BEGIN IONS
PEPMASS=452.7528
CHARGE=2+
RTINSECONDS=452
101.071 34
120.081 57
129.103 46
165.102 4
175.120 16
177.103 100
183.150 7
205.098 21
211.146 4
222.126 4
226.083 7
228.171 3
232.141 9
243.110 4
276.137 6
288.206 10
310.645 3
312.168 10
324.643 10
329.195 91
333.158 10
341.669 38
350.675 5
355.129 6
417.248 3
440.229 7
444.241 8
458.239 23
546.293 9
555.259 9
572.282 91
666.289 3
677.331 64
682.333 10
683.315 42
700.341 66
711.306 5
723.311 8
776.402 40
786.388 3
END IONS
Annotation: 677.331 (y5+); 776.402 (y6+); 175.120 (y1+); 288.206 (y2+); 546.293 (y4+); 444.241 (prec-NH3++); 211.146 (b2-NH3+); 417.248 (y3+); 228.171 (b2+)
Candidate peptides:
* KVMEEIR - high
PTMs: none
Formula: C38H69N11O12S
Theoretical neutral mass: 903.4848 Da
Mass error: +6.9 ppm
Matched intensity: 18%
Bond coverage: 6 of 6
Source protein: ATP-dependent Clp protease ATP-binding subunit signature (DEACI_0692, A0A8S0VVS2)
Protein positions: 272-278
Neutral mass: 903.491 Da
Residues the ladder does not order: none
Likely co-fragmented peptide: GFQNEPGR, charge 2, m/z 452.72; its peaks: 205.098 (b2+); 232.141 (y2+); 329.195 (y3+); 333.158 (b3+); 458.239 (y4+); 572.282 (y5+); 700.341 (y6+)

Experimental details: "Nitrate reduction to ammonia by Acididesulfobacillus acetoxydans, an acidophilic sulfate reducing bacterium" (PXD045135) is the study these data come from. The sample was obtained from Acididesulfobacillus acetoxydans. Experimental condition: strain: DSM 29876; material: cells; medium: anoxic basal medium with glycerol and yeast extract; time: mid-exponential phase; treatment: nitrate as electron acceptor (20 mM nitrate). Digestion enzyme: trypsin. Fragmentation was carried out by HCD, with Orbitrap Exploris 480 as the instrument.